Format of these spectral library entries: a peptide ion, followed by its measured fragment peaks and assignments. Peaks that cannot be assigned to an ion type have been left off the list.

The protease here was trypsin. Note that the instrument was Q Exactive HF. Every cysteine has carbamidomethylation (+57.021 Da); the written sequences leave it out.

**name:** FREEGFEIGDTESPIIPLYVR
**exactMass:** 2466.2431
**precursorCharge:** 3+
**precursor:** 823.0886
(1497.648 0.16) b13
(1479.639 0.06) b13-H2O
(1410.615 0.14) b12
(1382.622 0.08) a12
(1287.735 0.03) y11
(1281.570 0.06) b11
(1263.565 0.07) b11-H2O
(1186.685 0.11) y10
(1180.528 0.23) b10
(1065.504 0.11) b9
(1057.639 0.37) y9
(1008.477 0.23) b8
(980.481 0.06) a8
(970.608 0.77) y8
(895.393 0.48) b7
(873.554 0.11) y7
(867.400 0.06) a7
(766.351 0.16) b6
(760.470 0.24) y6
(740.321 0.07) b13-H2O++
(738.354 0.06) a6
(647.387 1.00) y5
(641.291 0.07) b11++
(630.360 0.07) y5-NH3
(562.261 0.08) b4
(534.266 0.02) a4
(485.808 0.12) y8++
(437.251 0.09) y3
(420.226 0.03) y3-NH3
(374.207 0.07) PLY internal
(324.197 0.12) y5++
(318.129 0.06) TES internal
(298.176 0.11) SPI internal
(286.139 0.03) IGD internal
(277.118 0.02) FE internal
(274.103 0.07) GDT internal
(256.092 0.07) GDT-H2O internal
(231.097 0.09) TE internal
(217.081 0.07) DT internal
(211.144 0.32) PI internal
(205.097 0.03) GF internal
(199.071 0.07) DT-H2O internal
(183.149 0.23) PI-CO internal
(175.119 0.15) y1
Est. probability: 99%

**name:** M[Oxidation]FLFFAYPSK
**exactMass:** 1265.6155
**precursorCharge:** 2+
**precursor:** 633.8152
(972.516 0.05) y8
(859.433 0.05) y7
(712.367 0.09) y6
(565.294 0.04) y5
(494.261 0.12) y4
(408.195 0.20) b3
(366.182 0.11) FFA internal
(344.197 0.10) b3-CH4SO
(331.197 0.63) y3
(313.186 0.03) y3-H2O
(295.111 0.23) b2
(267.116 0.40) a2
(261.159 0.05) FL internal
(235.107 0.25) AY internal
(233.165 0.14) FL-CO internal
(207.113 0.35) AY-CO internal
(147.113 0.34) y1
(136.076 0.81) immonium Y
(129.102 0.49) y1-H2O
(120.081 1.00) immonium F
Est. probability: 99%

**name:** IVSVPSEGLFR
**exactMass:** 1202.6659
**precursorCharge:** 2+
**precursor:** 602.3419
(1090.583 0.02) y10
(991.520 0.31) y9
(904.489 0.03) y8
(805.419 0.57) y7
(788.395 0.03) y7-NH3
(787.407 0.01) y7-H2O
(712.392 0.01) b7
(708.365 0.03) y6
(621.334 0.02) y5
(492.292 0.05) y4
(403.213 0.09) y7++
(381.249 0.05) b4-H2O
(322.187 0.02) y2
(311.171 0.01) y5++
(300.191 0.16) b3
(282.181 0.30) b3-H2O
(213.160 0.29) b2
(185.165 0.50) a2
(175.119 0.12) y1
(120.081 0.28) immonium F
(102.055 0.08) immonium E
(86.097 1.00) immonium L/I
Est. probability: 99%

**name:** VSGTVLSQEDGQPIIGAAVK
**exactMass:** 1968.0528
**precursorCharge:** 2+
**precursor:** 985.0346
(1624.892 0.10) y16
(1526.828 0.54) y15 M+1
(1525.822 0.45) y15
(1508.800 0.03) y15-NH3
(1413.740 0.85) y14 M+1
(1412.738 0.77) y14
(1394.722 0.05) y14-H2O
(1326.706 0.21) y13 M+1
(1325.714 0.16) y13
(1308.677 0.16) y13-NH3
(1307.695 0.03) y13-H2O
(1201.570 0.11) b12
(1197.650 0.39) y12
(1184.555 0.04) b12-H2O M+1
(1183.558 0.03) b12-H2O
(1068.604 0.25) y11
(1016.487 0.04) b10
(953.576 0.28) y10
(768.497 1.00) y8
(754.412 0.04) b8-H2O
(558.362 0.48) y6
(557.329 0.08) b6
(539.318 0.21) b6-H2O
(529.333 0.08) a6
(523.324 0.14) PIIGAA internal
(445.276 0.73) y5
(444.245 0.29) b5
(426.234 0.43) b5-H2O
(416.250 0.24) a5
(388.256 0.10) y4
(345.177 0.60) b4
(327.166 0.83) b4-H2O
(317.218 0.26) y3
(299.172 0.18) GAAV internal
(258.145 0.07) GTV internal
(246.181 0.16) y2
(240.134 0.16) GTV-H2O internal
(226.118 0.09) b3-H2O
(213.160 0.13) VL internal
(200.103 0.12) GAA internal
(187.107 0.09) b2
(147.113 0.15) y1
Est. probability: 99%

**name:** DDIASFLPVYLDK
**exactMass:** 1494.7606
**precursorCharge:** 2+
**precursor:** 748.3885
(1152.630 0.41) y10
(1081.590 0.43) y9
(994.557 0.17) y8
(847.492 0.32) y7
(734.408 1.00) y6
(716.399 0.03) y6-H2O
(649.285 0.02) b6
(637.351 0.02) y5
(631.272 0.04) b6-H2O
(588.303 0.23) PVYLD internal
(538.287 0.35) y4
(502.213 0.02) b5
(484.202 0.08) b5-H2O
(473.276 0.15) LPVY internal
(457.284 0.02) FLPV internal
(419.228 0.08) IASF internal
(415.181 0.11) b4
(392.179 0.03) YLD internal
(375.223 0.17) y3
(360.191 0.33) PVY internal
(344.145 0.68) b3
(326.134 0.03) b3-H2O
(316.149 0.23) a3
(310.212 0.03) LPV internal
(277.155 0.03) YL internal
(262.139 0.21) y2
(249.160 0.03) YL-CO internal
(235.107 0.04) SF internal
(231.061 0.54) b2
(203.066 0.17) a2
(197.128 0.26) PV internal
(169.133 0.16) PV-CO internal
(147.113 0.10) y1
(136.075 0.13) immonium Y
(129.102 0.07) y1-H2O
(120.081 0.30) immonium F
Est. probability: 99%